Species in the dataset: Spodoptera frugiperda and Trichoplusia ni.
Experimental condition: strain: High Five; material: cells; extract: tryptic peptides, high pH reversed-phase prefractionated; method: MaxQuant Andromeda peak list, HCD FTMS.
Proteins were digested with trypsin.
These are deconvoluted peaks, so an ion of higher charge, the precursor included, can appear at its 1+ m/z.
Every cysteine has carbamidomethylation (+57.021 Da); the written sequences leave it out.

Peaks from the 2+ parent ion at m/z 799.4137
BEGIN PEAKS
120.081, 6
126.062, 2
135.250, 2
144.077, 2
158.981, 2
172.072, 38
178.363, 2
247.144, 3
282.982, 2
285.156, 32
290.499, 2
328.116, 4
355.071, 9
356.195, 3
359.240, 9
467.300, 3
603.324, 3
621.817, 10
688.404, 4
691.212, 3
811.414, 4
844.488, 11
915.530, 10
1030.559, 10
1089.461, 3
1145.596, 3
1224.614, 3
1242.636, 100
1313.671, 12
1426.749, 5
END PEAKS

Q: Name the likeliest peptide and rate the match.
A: (+43.01)-QIAPDDAGVTLDALR
Estimated probability: 90%

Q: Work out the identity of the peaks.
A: 144.077 = a1, 172.072 = b1, 285.156 = b2, 328.116 = int(PDD), 356.195 = b3, 359.240 = y3, 621.817 = y12^2, 688.404 = y6, 844.488 = y8, 915.530 = y9, 1030.559 = y10, 1145.596 = y11, 1224.614 = y12-H2O, 1242.636 = y12, 1313.671 = y13, 1426.749 = y14

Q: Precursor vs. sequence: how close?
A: Theory gives m/z 799.4127; the error is then +1.3 ppm.

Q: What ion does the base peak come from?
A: Identity of m/z 1242.636: y12 - the last 12 residues (PDDAGVTLDALR), charge 1+.